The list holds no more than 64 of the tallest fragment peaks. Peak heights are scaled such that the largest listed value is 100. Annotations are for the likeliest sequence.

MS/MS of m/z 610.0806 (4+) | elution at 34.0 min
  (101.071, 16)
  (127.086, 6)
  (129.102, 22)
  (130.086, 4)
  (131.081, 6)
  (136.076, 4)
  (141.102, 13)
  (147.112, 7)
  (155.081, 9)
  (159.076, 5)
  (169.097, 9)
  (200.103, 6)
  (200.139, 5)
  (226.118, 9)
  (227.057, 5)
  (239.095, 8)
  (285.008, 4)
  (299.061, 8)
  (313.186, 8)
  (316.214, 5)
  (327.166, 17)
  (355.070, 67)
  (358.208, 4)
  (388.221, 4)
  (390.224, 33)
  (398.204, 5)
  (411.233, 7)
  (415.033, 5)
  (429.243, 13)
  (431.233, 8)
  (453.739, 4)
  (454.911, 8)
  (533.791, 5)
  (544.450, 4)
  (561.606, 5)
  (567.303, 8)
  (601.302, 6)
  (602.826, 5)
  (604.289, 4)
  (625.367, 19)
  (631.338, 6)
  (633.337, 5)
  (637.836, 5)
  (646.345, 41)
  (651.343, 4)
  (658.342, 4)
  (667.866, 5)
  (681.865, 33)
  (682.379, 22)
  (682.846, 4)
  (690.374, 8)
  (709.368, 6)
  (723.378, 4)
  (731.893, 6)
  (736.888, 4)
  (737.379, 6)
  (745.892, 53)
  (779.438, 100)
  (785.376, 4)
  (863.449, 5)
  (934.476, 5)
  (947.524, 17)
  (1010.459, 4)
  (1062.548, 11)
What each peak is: 101.07 (Imm-Q), 127.09 (int. PG-CO), 129.10 (y1-H2O), 130.09 (y1-NH3), 131.08 (a2), 141.10 (int. AP-CO), 147.11 (y1), 155.08 (int. PG), 159.08 (b2), 169.10 (int. AP), 200.10 (int. QA), 200.14 (int. AK), 226.12 (int. PQ), 313.19 (y7++), 358.21 (b4), 390.22 (y9++), 411.23 (b5-H2O), 429.24 (b5), 431.23 (b13+++), 454.91 (b14+++), 533.79 (b11++), 625.37 (y7), 637.84 (y14++), 646.35 (b13++), 681.87 (b14++), 682.38 (y8), 736.89 (b15-H2O++), 737.38 (b15-NH3++), 745.89 (b15++), 779.44 (y9), 947.52 (y11)
Ranking:
#1 GTAKAPQQGRAPQAQPAPGPGPAGVK, probability 0.90
Modified residues: none
Elemental formula: C105H173N35O32
Monoisotopic mass: 2436.2986 Da
Species: Homo sapiens
Precursor neutral mass: 2436.293 Da
Order not shown by the fragments: G1-T2, A3-K4, P6-A11, P16-A17, P20-V25

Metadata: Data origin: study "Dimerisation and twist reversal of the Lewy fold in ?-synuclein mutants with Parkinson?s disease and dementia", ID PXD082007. The origin of the sample is Homo sapiens. Experimental condition: material: brain; extract: sarkosyl-insoluble fraction; method: label-free LC-MS/MS, Q Exactive Plus. Proteolysis was carried out with trypsin. The spectra were recorded with HCD fragmentation.